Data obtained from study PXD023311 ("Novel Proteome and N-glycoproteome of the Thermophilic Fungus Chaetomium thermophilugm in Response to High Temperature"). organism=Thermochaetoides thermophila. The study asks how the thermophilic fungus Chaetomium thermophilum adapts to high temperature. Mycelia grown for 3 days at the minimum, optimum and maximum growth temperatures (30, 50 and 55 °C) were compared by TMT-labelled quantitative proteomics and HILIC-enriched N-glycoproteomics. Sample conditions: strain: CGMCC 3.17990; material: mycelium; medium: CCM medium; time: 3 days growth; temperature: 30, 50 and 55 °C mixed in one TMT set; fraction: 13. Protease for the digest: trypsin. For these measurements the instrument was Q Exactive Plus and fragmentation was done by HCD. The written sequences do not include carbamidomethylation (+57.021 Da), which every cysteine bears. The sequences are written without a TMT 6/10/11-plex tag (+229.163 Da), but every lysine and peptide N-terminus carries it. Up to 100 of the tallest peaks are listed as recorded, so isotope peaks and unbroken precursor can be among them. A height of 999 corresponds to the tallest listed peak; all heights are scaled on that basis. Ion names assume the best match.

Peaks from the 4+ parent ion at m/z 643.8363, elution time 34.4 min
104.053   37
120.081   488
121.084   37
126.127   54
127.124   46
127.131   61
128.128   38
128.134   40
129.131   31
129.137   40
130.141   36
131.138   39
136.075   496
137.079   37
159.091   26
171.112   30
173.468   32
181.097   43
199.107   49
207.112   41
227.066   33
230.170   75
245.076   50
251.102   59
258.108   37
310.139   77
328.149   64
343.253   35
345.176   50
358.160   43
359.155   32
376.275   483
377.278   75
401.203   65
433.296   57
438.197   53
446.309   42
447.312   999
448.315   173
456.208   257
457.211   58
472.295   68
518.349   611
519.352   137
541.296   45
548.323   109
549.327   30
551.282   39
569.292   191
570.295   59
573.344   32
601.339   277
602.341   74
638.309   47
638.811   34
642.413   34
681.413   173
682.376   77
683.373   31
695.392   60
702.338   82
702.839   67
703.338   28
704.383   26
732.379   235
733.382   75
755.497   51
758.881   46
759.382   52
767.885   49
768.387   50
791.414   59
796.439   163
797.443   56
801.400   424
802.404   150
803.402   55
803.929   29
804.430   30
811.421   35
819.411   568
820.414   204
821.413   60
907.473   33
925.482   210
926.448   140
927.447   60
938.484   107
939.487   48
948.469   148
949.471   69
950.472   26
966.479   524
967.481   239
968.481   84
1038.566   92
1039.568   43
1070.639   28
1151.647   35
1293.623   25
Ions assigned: [(376.275, "y1"), (447.312, "y2"), (518.349, "y3"), (681.413, "y4"), (796.439, "y5"), (925.482, "y6"), (1038.566, "y7"), (1151.647, "y8"), (803.929, "y12²⁺"), (343.253, "b1"), (472.295, "b2"), (601.339, "b3"), (732.379, "b4"), (819.411, "b5"), (966.479, "b6"), (1293.623, "b9"), (907.473, "y6-H2O"), (801.400, "b5-H2O"), (948.469, "b6-H2O"), (573.344, "a3"), (704.383, "a4"), (791.414, "a5"), (938.484, "a6"), (171.112, "int PT-CO"), (181.097, "int PT-H2O"), (199.107, "int PT"), (227.066, "int ED-H2O"), (245.076, "int ED"), (258.108, "int EQ"), (310.139, "int PTE-H2O"), (328.149, "int PTE"), (358.160, "int IED"), (359.155, "int TEQ"), (456.208, "int PTEQ"), (569.292, "int PTEQL"), (682.376, "int PTEQLI"), (104.053, "imm(M)"), (120.081, "imm(F)"), (136.075, "imm(Y)"), (230.170, "whole tag"), (126.127, "reporter ion"), (127.124, "reporter ion"), (127.131, "reporter ion"), (128.128, "reporter ion"), (128.134, "reporter ion"), (129.131, "reporter ion"), (129.137, "reporter ion"), (130.141, "reporter ion"), (131.138, "reporter ion"), (121.084, "imm(F) isotope"), (137.079, "imm(Y) isotope"), (377.278, "y1 isotope"), (448.315, "y2 isotope"), (457.211, "int PTEQ isotope"), (519.352, "y3 isotope"), (570.295, "int PTEQL isotope"), (602.341, "b3 isotope"), (733.382, "b4 isotope"), (797.443, "y5 isotope"), (802.404, "b5-H2O isotope"), (803.402, "b5-H2O 2nd isotope"), (804.430, "y12²⁺ isotope"), (820.414, "b5 isotope"), (821.413, "b5 2nd isotope"), (939.487, "a6 isotope"), (949.471, "b6-H2O isotope"), (950.472, "b6-H2O 2nd isotope"), (967.481, "b6 isotope"), (968.481, "b6 2nd isotope"), (1039.568, "y7 isotope")]
Ranking:
- LEEMSFPTEQLIEDYAAK [secure, 99%]
Molecular formula: C110[13C]8H184N22[15N]2O37S
Explained intensity: 86%
Bonds covered: 15 of 17
Protein: Pyruvate dehydrogenase E1 component subunit beta, mitochondrial (CTHT_0006350, G0RYE0)